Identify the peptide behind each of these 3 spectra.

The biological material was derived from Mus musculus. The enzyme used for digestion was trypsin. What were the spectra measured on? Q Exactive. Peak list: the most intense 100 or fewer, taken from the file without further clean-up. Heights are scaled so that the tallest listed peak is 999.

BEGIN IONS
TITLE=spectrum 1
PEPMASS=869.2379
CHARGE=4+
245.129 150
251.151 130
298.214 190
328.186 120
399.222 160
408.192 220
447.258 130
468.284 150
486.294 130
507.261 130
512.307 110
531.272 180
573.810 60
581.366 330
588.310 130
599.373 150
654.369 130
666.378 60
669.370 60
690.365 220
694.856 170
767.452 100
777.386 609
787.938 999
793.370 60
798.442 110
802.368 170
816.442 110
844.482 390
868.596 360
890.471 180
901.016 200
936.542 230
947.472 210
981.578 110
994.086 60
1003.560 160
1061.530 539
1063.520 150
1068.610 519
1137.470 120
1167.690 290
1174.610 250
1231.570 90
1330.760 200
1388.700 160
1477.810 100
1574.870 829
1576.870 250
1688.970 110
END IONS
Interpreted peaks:
654.37 y6
767.45 y7 +L
981.58 y9 +LT
1068.61 y10 +S
1167.69 y11 +V
1330.76 y12 +Y
1477.81 y13 +F
1574.87 y14 +P
787.94 y14++
844.48 y15++ +L
901.02 y16++ +I
936.54 y17++ +A
251.15 b2 +LH
669.37 b6
816.44 b7 +F
947.47 b8 +M
1061.53 b9 +N
531.27 b9++
1174.61 b10 +I
1388.70 b12 +VD
694.86 b12++
798.44 b7-H2O
1576.87 b28-NH3++
245.13 int(PF)
298.21 int(LAI)
328.19 int(IVD)
399.22 int(DVLA)
408.19 int(PFY)
507.26 int(PFYV)
Leading candidate: LHFALSFMNIVDVLAILPFYVSLTLTHLGAR via the M+2 peak (confidence 0.99)
Mods: none | Chemical formula: C166H259N39O40S | Source protein: Voltage-gated potassium channel regulatory subunit KCNF1 (Kcnf1, Q7TSH7)

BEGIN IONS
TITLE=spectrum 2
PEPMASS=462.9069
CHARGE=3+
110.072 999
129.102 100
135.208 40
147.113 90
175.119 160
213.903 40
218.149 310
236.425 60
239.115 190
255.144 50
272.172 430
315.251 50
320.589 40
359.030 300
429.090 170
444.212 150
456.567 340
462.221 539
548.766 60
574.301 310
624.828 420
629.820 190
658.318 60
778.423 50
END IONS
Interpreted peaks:
175.12 y1 +R
272.17 y2 +P
658.32 y6
574.30 y10++
624.83 y11++ +T
239.12 b2 +HT
255.14 y2-NH3
548.77 b10-H2O++
456.57 p-H2O+++
110.07 Imm-H
Leading candidate: HTHRPVAEGEPR via the M+1 peak (confidence 0.90)
Mods: none | Chemical formula: C58H92N22O18 | Source protein: Voltage-dependent P/Q-type calcium channel subunit alpha-1A (Cacna1a, P97445)

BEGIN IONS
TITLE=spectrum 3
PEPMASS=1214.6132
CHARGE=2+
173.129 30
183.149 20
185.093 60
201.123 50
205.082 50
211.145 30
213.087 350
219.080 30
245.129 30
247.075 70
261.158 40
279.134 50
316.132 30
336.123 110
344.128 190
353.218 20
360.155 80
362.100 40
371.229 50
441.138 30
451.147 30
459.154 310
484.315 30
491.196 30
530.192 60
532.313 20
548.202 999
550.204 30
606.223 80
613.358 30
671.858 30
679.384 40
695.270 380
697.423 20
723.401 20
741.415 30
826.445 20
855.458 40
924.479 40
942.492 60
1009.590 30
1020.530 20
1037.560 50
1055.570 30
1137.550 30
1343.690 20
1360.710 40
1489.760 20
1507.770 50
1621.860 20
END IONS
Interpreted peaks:
205.08 y2 +DA
336.12 y3 +M
451.15 y4 +D
548.20 y5 +P
695.27 y6 +F
201.12 b2 +SL
371.23 b4 +LG
484.32 b5 +I
613.36 b6 +E
741.42 b8 +GA
855.46 b9 +N
942.49 b10 +S
1055.57 b11 +I
1360.71 b14 +FTG
1507.77 b15 +F
530.19 y5-H2O
353.22 b4-H2O
723.40 b8-H2O
924.48 b10-H2O
1037.56 b11-H2O
1343.69 b14-NH3
1489.76 b15-H2O
173.13 a2
185.09 int(PD-CO)
213.09 int(PD)
219.08 int(DM-CO)
245.13 int(FP)
247.08 int(DM)
261.16 int(IF)
344.13 int(PDM)
360.16 int(FPD)
362.10 int(DMD)
459.15 int(PDMD)
491.20 int(FPDM)
Leading candidate: SLLGIEGANSIFTGFLLFPDMDA (confidence 0.99)
Mods: none | Chemical formula: C112H170N24O34S | Precursor error: +3.6 ppm | Specificity: one end was not made by the enzyme